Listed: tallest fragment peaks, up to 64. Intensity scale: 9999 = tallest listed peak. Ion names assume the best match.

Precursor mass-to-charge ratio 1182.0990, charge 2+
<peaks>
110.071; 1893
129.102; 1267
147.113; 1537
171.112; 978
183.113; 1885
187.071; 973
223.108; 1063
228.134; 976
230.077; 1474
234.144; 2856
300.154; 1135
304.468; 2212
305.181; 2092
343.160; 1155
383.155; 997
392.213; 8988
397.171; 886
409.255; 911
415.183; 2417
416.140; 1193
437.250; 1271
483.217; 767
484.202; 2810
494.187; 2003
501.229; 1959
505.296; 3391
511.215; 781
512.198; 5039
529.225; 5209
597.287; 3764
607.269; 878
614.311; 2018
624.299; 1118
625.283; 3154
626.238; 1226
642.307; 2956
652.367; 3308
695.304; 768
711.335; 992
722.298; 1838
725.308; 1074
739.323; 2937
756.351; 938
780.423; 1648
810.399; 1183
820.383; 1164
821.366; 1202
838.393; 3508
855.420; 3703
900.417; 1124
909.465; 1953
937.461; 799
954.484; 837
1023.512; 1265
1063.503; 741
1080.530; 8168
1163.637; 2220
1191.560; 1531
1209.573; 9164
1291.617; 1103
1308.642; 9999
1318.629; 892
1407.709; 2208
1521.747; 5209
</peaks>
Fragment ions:
y5 505.296
b2 +LG 171.112
b3 +E 300.154
b4 +D 415.183
b5 +N 529.225
b6 +I 642.307
b7 +N 756.351
b8 +V 855.420
b9 +V 954.484
y17-17^2 909.465
y19-18^2 1023.512
b4-18 397.171
b5-18 511.215
b5-17 512.198
b6-18 624.299
b6-17 625.283
b7-17 739.323
b8-17 838.393
b9-17 937.461
a5 501.229
a6 614.311
internal DNI 343.160
internal GEDN 416.140
Sequences that fit:
  LGEDNINVVEGNEQFISASKSI, probability 90%
Elemental formula: C101H163N27O38
Intensity explained: 34%
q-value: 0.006
Protein match: Serine protease 1 (PRSS1, P00760)
Protein's organism: Bos taurus

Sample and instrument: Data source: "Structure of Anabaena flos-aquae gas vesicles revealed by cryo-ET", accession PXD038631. Species: Dolichospermum flos-aquae 04-10. Sample details: material: purified gas vesicles; treatment: cross-linker BS3. The peptides come from proteins digested with trypsin. Instrument and fragmentation method: Q Exactive HF, HCD.